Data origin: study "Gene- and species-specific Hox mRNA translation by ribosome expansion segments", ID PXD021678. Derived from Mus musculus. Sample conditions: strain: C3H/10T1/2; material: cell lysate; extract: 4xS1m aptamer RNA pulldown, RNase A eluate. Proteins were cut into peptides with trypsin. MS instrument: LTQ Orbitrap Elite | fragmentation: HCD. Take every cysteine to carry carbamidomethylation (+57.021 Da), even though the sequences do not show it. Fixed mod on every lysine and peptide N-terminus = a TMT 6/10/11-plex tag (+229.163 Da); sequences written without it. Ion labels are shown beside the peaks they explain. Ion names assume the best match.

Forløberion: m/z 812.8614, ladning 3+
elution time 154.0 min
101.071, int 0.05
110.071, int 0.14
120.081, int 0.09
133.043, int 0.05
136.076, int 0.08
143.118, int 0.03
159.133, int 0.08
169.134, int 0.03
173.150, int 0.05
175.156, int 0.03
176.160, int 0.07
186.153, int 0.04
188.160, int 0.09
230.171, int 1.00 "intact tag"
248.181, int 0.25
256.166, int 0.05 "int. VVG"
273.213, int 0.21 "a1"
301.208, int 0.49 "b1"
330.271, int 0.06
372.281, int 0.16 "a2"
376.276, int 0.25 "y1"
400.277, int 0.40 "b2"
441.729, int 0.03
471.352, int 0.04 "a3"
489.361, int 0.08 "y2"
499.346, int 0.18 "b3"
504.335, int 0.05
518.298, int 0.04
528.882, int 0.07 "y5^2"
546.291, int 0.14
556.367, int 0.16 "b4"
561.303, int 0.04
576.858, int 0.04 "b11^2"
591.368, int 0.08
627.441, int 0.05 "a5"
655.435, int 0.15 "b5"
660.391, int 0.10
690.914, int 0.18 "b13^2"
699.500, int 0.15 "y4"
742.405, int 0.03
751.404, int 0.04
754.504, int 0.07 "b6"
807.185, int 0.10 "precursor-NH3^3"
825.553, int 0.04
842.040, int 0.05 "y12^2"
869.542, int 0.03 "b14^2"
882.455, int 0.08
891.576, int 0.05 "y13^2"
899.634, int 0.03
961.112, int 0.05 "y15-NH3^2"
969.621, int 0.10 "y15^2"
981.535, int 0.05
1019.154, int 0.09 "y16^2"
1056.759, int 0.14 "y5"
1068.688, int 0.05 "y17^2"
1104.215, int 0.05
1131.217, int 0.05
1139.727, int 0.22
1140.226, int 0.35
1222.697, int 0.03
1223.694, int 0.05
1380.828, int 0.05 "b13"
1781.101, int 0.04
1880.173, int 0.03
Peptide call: AVVGVVAGGGRIDKPILK
Assignment confidence: 0.99
Alternative assignments: nothing close
PTMs: only the fixed ones | Formula: C103[13C]12H201N26[15N]3O27 | Calculated monoisotopic mass: 2435.5560 Da | Backbone bonds with an ion: 11 of 17 | Species: Mus musculus